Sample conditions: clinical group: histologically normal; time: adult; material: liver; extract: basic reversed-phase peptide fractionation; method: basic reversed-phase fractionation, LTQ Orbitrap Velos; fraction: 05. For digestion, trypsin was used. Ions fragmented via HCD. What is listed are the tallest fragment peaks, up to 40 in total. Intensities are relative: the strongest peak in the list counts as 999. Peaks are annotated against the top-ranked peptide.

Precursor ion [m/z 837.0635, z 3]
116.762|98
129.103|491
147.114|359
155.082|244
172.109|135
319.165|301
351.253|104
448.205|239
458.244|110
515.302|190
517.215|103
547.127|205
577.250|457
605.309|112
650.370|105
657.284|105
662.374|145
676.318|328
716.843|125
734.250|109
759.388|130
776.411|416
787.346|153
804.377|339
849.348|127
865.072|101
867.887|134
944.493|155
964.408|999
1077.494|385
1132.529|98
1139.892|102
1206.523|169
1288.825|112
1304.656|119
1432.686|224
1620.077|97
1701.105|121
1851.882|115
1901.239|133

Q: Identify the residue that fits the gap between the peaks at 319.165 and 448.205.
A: Spacing 129.040 -> glutamate (E), residue mass 129.043.

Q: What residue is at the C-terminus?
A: It is lysine (K).

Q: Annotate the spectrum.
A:
  129.10 y1-H2O
  147.11 y1
  172.11 b1
  319.17 y3
  448.21 y4
  458.24 int PVFN
  515.30 b4
  577.25 y5
  662.37 b5
  676.32 y6
  716.84 b12 2+
  759.39 b6-NH3
  776.41 b6
  787.35 y7-NH3
  804.38 y7
  944.49 b8
  964.41 y8
  1077.49 y9
  1206.52 y10
  1432.69 b12

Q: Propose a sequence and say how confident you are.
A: [+43.0058]-KFPVFNPATEEELC[+57.0215]QVEEGDK
P(correct): 99%
Alternatives: none

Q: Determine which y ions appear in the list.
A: y1, y3, y4, y5, y6, y7, y8, y9 and y10.

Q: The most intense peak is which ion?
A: The peak at m/z 964.408 is assigned to y8, which represents the last 8 residues (CQVEEGDK), charge 1+.